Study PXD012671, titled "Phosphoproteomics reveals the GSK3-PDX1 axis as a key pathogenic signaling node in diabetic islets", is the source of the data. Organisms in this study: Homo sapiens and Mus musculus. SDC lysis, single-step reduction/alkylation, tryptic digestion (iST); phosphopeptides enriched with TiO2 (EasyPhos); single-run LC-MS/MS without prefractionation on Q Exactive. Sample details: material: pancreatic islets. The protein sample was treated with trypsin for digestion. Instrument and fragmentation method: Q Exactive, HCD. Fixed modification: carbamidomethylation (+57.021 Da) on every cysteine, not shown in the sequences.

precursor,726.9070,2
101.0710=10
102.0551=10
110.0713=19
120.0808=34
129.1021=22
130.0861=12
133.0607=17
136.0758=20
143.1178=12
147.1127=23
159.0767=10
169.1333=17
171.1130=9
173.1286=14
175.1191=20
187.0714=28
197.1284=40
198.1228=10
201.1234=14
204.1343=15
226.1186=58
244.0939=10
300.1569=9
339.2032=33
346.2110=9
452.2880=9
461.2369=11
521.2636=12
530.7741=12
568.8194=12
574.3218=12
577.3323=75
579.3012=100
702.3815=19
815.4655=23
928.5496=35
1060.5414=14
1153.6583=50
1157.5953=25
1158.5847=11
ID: DAIPQLIQLDQAK, probability 0.99
Calculated mass: 1451.7984 Da
Precursor mass error: +0.7 ppm
Backbone bonds with an ion: 9 of 12
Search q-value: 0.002
Ion assignments:
101.0710=10 <imm(Q)>
102.0551=10 <?>
110.0713=19 <?>
120.0808=34 <?>
129.1021=22 <y1-H2O+>
130.0861=12 <y1-NH3+>
133.0607=17 <?>
136.0758=20 <?>
143.1178=12 <?>
147.1127=23 <y1+>
159.0767=10 <a2+>
169.1333=17 <?>
171.1130=9 <?>
173.1286=14 <?>
175.1191=20 <?>
187.0714=28 <b2+>
197.1284=40 <?>
198.1228=10 <?>
201.1234=14 <y2-NH3+>
204.1343=15 <?>
226.1186=58 <?>
244.0939=10 <?>
300.1569=9 <b3+>
339.2032=33 <IPQ internal>
346.2110=9 <y3+>
452.2880=9 <IPQL internal>
461.2369=11 <y4+>
521.2636=12 <?>
530.7741=12 <?>
568.8194=12 <y10-NH3++>
574.3218=12 <y5+>
577.3323=75 <y10++>
579.3012=100 <?>
702.3815=19 <y6+>
815.4655=23 <y7+>
928.5496=35 <y8+>
1060.5414=14 <?>
1153.6583=50 <y10+>
1157.5953=25 <?>
1158.5847=11 <?>